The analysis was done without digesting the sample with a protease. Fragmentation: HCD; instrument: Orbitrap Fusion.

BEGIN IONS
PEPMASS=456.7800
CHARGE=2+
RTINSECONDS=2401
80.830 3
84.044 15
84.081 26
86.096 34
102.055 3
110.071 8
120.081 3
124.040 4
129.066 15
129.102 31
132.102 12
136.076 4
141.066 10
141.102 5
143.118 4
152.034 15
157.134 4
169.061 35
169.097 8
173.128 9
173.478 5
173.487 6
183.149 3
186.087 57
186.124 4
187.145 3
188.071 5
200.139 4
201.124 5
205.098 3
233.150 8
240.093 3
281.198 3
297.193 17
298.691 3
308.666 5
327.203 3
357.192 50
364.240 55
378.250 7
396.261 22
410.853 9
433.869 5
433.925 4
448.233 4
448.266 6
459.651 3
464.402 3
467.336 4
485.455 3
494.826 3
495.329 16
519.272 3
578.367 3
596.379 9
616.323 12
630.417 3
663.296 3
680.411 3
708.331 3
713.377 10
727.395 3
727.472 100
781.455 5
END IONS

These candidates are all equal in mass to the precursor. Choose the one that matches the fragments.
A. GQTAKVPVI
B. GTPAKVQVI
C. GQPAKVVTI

The answer is C. Counting the matched b and y ions gives 5 for A, 2 for B and 8 for C.

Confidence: high
Fragment annotation:
84.04 Imm-Q-NH3
84.08 Imm-K-NH3
86.10 Imm-L/I
132.10 y1
141.10 int PA-CO
169.06 b2-NH3
169.10 int PA
173.13 int VT-CO
186.09 b2
200.14 int AK
201.12 int VT
233.15 y2
297.19 int PAK
364.24 y7 2+
396.26 int PAKV
448.27 p-NH3 2+
495.33 int PAKVV
596.38 int PAKVVT
630.42 y6
680.41 b7
727.47 y7
781.46 b8